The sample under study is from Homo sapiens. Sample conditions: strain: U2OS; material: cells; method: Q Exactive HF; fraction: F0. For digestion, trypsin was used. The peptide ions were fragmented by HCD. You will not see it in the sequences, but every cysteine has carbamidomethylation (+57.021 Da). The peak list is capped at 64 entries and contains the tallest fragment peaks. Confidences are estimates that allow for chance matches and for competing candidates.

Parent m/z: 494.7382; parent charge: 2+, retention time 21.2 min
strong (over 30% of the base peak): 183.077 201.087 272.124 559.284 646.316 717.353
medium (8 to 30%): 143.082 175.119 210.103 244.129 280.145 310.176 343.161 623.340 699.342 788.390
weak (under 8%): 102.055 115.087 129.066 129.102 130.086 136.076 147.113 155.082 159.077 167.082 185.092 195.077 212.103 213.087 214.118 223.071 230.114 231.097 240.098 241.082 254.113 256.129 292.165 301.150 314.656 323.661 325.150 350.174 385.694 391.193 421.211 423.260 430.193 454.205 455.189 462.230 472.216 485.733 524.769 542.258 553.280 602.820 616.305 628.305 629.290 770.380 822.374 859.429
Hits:
1) [Acetyl]-SAAASPASER (99%)
Mods: acetylation on the N-terminus
Molecular formula: C39H65N13O17
Error: -0.3 ppm
From protein: UPF0524 protein C3orf70 (C3orf70, A6NLC5)
Location: 2-11
Taxon: Homo sapiens
Residues whose order the peaks leave open: S8-E9
Fragment matches:
  102.055 a1
  115.087 internal-AA-CO
  143.082 internal-AA
  159.077 internal-AS
  167.082 internal-SP-H2O
  175.119 y1
  183.077 b2-H2O
  185.092 internal-SP
  201.087 b2
  212.103 internal-AAS-H2O
  214.118 internal-AAA
  230.114 internal-AAS
  244.129 a3
  254.113 b3-H2O
  256.129 internal-ASP
  272.124 b3
  280.145 y5++
  301.150 internal-AAAS
  314.656 y6-H2O++
  323.661 y6++
  325.150 b4-H2O
  343.161 b4
  350.174 y7-H2O++
  385.694 y8-H2O++
  391.193 y3
  421.211 y9-H2O++
  430.193 b5
  462.230 y4
  485.733 precursor-H2O++
  542.258 y5-NH3
  559.284 y5
  628.305 y6-H2O
  629.290 y6-NH3
  646.316 y6
  699.342 y7-H2O
  717.353 y7
  770.380 y8-H2O
  788.390 y8
  859.429 y9